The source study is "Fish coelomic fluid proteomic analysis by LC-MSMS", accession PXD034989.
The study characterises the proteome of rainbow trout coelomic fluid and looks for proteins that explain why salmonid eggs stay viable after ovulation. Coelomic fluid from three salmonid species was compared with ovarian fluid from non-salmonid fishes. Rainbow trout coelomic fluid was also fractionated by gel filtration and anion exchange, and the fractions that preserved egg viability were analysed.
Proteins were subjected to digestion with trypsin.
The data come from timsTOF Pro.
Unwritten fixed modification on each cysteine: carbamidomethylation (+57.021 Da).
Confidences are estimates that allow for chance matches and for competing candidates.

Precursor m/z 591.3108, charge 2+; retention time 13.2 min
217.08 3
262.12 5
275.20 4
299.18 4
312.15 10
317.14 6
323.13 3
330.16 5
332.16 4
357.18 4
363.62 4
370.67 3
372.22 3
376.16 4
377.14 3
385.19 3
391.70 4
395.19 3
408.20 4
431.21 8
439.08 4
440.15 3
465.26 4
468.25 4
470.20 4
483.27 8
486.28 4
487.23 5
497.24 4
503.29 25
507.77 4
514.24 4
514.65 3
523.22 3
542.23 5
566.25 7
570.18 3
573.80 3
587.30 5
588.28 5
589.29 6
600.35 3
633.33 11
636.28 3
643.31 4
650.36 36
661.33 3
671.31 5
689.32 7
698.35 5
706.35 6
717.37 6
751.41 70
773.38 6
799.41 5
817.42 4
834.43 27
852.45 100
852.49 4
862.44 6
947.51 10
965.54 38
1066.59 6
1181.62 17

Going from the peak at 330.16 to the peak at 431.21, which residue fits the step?
For a gap of 101.05, the match is threonine (T), with residue mass 101.05.

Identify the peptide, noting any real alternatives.
DTLTTFNNKK
Probability: 0.99
Other contenders: n/a

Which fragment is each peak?
217.08 b2, 275.20 y2, 312.15 b3-H2O, 330.16 b3, 431.21 b4, 483.27 y8++, 503.29 y4, 514.24 b5-H2O, 633.33 y5-NH3, 650.36 y5, 661.33 b6-H2O, 751.41 y6, 834.43 y7-H2O, 852.45 y7, 947.51 y8-H2O, 965.54 y8, 1066.59 y9

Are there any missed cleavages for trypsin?
Missed cleavage count: 1; located after K9.

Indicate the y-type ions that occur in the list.
y2, y4, y5, y6, y7, y8 and y9.